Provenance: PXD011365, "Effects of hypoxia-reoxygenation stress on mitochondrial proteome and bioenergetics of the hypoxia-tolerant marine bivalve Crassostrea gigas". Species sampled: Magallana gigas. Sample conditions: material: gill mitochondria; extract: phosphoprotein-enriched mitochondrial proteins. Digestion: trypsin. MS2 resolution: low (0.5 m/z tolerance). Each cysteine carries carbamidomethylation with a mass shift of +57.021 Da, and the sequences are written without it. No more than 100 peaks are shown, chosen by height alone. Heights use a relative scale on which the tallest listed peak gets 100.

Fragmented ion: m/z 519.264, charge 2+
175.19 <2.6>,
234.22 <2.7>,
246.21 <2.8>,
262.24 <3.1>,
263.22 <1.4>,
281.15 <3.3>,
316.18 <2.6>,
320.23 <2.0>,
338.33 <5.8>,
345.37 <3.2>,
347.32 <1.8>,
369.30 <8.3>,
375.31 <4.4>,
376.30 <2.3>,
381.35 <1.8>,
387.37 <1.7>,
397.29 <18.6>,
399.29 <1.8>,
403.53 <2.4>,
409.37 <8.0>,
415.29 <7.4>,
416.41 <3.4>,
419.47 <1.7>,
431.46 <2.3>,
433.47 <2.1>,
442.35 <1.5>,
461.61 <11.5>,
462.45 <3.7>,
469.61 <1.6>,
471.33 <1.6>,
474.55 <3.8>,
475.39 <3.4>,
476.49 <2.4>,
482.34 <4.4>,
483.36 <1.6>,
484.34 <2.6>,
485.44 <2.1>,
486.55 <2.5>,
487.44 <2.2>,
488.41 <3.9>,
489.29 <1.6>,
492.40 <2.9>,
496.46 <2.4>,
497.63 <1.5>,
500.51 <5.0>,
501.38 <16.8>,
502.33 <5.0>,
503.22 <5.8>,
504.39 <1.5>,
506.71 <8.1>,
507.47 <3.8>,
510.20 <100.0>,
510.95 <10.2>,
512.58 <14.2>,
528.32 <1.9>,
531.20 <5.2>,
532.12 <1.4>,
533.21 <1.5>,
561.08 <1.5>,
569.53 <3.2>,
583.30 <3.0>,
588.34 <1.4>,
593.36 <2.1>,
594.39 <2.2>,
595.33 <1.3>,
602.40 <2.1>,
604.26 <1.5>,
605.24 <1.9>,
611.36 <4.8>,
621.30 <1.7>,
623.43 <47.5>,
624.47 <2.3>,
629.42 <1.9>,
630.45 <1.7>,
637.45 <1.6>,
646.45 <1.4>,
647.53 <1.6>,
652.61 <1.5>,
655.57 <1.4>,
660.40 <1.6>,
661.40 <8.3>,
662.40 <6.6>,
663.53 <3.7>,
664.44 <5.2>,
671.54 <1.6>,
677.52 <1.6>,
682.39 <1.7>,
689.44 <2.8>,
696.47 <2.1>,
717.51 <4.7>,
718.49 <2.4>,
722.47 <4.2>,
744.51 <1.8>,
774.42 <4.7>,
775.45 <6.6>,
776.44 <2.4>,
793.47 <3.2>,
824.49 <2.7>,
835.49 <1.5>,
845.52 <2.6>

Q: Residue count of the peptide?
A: Residue count: 9.

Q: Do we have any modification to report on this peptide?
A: Negative.

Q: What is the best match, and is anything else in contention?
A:
#1 EDAVITAYR (confidence 90%)

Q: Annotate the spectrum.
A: y1 175.19; y2 338.33; y3 409.37; y5 623.43; y6 722.47; y7 793.47; b3 316.18; b4 415.29; y4-H2O 492.40; b6-H2O 611.36; b8-H2O 845.52; b4-H2O or y7++ 397.29; y5 M+1 624.47